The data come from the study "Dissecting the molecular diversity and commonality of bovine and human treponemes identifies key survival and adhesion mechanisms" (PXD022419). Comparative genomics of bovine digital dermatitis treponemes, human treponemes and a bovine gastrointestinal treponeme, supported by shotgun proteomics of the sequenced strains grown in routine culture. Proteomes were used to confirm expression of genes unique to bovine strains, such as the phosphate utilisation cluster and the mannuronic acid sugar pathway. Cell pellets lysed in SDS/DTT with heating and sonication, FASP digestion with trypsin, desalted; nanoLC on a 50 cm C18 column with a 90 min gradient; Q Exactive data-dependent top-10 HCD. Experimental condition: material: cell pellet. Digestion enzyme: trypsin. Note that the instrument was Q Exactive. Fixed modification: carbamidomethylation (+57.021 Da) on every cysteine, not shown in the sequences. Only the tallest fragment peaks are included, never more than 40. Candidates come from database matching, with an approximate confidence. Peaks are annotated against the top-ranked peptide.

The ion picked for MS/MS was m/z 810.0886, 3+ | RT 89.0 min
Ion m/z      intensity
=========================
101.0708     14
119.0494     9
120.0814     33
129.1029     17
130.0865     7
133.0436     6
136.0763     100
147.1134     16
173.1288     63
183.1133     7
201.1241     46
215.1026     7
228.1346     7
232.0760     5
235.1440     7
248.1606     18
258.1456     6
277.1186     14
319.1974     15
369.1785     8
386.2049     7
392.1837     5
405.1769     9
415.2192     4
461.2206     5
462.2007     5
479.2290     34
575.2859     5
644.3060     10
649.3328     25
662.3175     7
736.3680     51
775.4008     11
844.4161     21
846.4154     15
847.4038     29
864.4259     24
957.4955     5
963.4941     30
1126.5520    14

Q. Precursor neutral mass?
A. Evaluating 3 × (m/z − 1.00728) gives 2427.244 Da.

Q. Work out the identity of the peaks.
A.
imm Q 101.07
imm F 120.08
y1-H2O 129.10
y1-NH3 130.09
imm C(cam) 133.04
imm Y 136.08
y1 147.11
a2 173.13
b2-H2O 183.11
b2 201.12
VD internal 215.10
VQ internal 228.13
CA internal 232.08
y2 248.16
GIS internal 258.15
FE internal 277.12
y3 319.20
QGIS internal 386.20
DLY internal 392.18
FEQ internal 405.18
SIVD internal 415.22
y4-H2O 461.22
y4-NH3 462.20
y4 479.23
y5-NH3 575.29
b6-H2O 644.31
y6 649.33
b6 662.32
y7 736.37
b7 775.40
b8-H2O 844.42
y8-H2O 846.42
y8-NH3 847.40
y8 864.43
b9-H2O 957.50
y9 963.49
y10 1126.55

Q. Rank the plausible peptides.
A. TVFEQGISIVDLYVQSGLCATK
Confidence in the match: 99%
Other candidates: -

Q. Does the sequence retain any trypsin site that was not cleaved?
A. Missed cleavages: none.

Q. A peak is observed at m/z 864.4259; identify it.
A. For m/z 864.4259, the assignment is y8: the last 8 residues (QSGLCATK), charge 1+.

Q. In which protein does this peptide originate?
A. Tyrosine--tRNA ligase (tyrS, A0AA87NVM3, Treponema medium), residues 349 to 370.

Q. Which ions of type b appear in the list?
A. b2, b6 and b7.